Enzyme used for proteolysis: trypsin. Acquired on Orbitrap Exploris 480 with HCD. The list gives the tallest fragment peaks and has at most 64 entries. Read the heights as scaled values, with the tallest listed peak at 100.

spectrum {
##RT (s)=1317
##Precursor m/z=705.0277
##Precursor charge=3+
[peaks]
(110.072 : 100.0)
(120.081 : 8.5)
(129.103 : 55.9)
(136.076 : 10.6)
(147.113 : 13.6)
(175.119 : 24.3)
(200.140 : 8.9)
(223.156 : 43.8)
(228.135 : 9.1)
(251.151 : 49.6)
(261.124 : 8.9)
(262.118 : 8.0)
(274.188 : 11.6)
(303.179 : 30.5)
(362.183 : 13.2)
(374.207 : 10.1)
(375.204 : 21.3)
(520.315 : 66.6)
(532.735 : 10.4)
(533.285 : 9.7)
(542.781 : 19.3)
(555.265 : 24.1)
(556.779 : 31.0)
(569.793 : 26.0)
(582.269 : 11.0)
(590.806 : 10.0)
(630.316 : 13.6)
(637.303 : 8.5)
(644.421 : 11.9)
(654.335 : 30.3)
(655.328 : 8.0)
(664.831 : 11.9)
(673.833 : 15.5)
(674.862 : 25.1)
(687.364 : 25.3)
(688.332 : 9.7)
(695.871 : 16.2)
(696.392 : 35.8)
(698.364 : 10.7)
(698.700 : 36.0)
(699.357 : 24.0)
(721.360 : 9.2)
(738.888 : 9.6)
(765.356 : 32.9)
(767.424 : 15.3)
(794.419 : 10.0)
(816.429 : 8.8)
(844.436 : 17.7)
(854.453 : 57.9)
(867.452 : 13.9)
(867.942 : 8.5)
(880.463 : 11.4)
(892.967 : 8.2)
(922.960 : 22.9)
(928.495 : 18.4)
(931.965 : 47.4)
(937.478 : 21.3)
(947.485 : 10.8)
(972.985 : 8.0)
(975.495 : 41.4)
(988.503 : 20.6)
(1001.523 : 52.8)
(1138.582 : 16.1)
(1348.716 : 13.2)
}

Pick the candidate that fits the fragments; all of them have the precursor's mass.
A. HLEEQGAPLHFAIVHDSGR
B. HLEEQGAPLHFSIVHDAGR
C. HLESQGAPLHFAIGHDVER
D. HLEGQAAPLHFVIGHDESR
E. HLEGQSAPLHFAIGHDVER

Choice B (HLEEQGAPLHFSIVHDAGR).

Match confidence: 0.99
Fragment ions:
m/z 175.119: y_1
m/z 303.179: y_3
m/z 555.265: y_5
m/z 654.335: y_6
m/z 767.424: y_7
m/z 854.453: y_8
m/z 1001.523: y_9
m/z 1138.582: y_10
m/z 569.793: y_10^2
m/z 1348.716: y_12
m/z 674.862: y_12^2
m/z 738.888: y_14^2
m/z 867.452: y_16^2
m/z 931.965: y_17^2
m/z 988.503: y_18^2
m/z 251.151: b_2
m/z 637.303: b_5
m/z 765.356: b_7
m/z 975.495: b_9
m/z 556.779: b_10^2
m/z 630.316: b_11^2
m/z 673.833: b_12^2
m/z 375.204: y_7-H2O^2
m/z 922.960: y_17-H2O^2
m/z 362.183: b_3-H2O
m/z 664.831: b_12-H2O^2
m/z 721.360: b_13-H2O^2
m/z 223.156: a_2
m/z 699.357: prec-NH3^3
m/z 110.072: immonium H
m/z 120.081: immonium F